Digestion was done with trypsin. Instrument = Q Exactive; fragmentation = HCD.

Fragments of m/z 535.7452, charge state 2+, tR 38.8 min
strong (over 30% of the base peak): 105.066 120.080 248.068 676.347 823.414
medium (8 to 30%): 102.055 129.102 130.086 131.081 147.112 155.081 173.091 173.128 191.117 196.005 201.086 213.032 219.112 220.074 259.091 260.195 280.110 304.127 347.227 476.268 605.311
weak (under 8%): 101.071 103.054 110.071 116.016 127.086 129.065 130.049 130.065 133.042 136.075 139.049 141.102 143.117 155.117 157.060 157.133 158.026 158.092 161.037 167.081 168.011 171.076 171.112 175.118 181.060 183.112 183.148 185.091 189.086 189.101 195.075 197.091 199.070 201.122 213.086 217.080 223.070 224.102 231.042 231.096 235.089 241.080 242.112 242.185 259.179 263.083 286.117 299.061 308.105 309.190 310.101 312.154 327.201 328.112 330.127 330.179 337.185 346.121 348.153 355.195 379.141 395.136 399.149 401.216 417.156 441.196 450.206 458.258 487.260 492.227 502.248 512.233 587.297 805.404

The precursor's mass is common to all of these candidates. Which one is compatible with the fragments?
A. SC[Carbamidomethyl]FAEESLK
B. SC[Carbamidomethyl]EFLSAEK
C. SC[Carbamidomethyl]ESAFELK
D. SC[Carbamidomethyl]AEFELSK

Candidate A, SC[Carbamidomethyl]FAEESLK.

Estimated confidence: very strong
Assignments: 102.055 -> immonium E, 120.080 -> immonium F, 129.102 -> y1-H2O, 130.086 -> y1-NH3, 133.042 -> immonium C(cam), 147.112 -> y1, 173.091 -> internal-AE-CO, 173.128 -> internal-SL-CO, 183.112 -> internal-SL-H2O, 189.086 -> internal-ES-CO, 191.117 -> internal-FA-CO, 199.070 -> internal-ES-H2O, 201.086 -> internal-AE, 201.122 -> internal-SL, 217.080 -> internal-ES, 219.112 -> internal-FA, 220.074 -> a2, 231.096 -> internal-EE-CO, 241.080 -> internal-EE-H2O, 242.185 -> y2-H2O, 248.068 -> b2, 259.091 -> internal-EE, 260.195 -> y2, 280.110 -> internal-C[Carbamidomethyl]F-CO, 308.105 -> internal-C[Carbamidomethyl]F, 328.112 -> internal-EES-H2O, 330.127 -> internal-AEE, 346.121 -> internal-EES, 347.227 -> y3, 348.153 -> internal-FAE, 379.141 -> internal-C[Carbamidomethyl]FA, 395.136 -> b3, 417.156 -> internal-AEES, 458.258 -> y4-H2O, 476.268 -> y4, 492.227 -> y8++, 587.297 -> y5-H2O, 605.311 -> y5, 676.347 -> y6, 805.404 -> y7-H2O, 823.414 -> y7